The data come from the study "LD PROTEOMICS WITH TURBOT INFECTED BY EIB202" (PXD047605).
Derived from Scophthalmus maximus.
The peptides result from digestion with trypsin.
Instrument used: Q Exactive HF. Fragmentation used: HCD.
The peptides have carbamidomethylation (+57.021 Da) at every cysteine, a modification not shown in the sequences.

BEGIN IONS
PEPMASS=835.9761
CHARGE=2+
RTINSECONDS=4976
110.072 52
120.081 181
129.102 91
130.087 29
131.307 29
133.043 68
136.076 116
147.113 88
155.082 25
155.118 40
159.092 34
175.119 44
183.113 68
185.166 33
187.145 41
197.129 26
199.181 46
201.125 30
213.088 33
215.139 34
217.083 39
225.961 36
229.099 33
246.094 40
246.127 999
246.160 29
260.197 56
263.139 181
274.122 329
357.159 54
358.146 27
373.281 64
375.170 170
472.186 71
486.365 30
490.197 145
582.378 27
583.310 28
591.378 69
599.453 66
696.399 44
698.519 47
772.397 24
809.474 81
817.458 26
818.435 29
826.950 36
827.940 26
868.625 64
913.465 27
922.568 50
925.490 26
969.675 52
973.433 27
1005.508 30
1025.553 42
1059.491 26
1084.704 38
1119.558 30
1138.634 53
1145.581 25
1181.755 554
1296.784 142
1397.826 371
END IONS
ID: CITDPDTGLVLLLLK (secure, 99%)
PTMs: only the fixed ones; Monoisotopic mass: 1669.9324 Da; Error: +3.1 ppm; Intensity explained: 70%; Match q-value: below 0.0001; Stretches of unproven order: C1-I2, G8-L9
Fragment matches: 129.102 = y1-H2O, 130.087 = y1-NH3, 133.043 = a1, 147.113 = y1, 187.145 = internal-IT-CO, 197.129 = internal-IT-H2O, 213.088 = internal-DP, 215.139 = internal-IT, 217.083 = internal-TD, 246.127 = a2, 260.197 = y2, 274.122 = b2, 357.159 = b3-H2O, 373.281 = y3, 375.170 = b3, 472.186 = b4-H2O, 486.365 = y4, 490.197 = b4, 582.378 = y11-H2O++, 583.310 = internal-PDTGLV, 591.378 = y11++, 599.453 = y5, 698.519 = y6, 868.625 = y8, 969.675 = y9, 973.433 = b9, 1084.704 = y10, 1181.755 = y11, 1296.784 = y12, 1397.826 = y13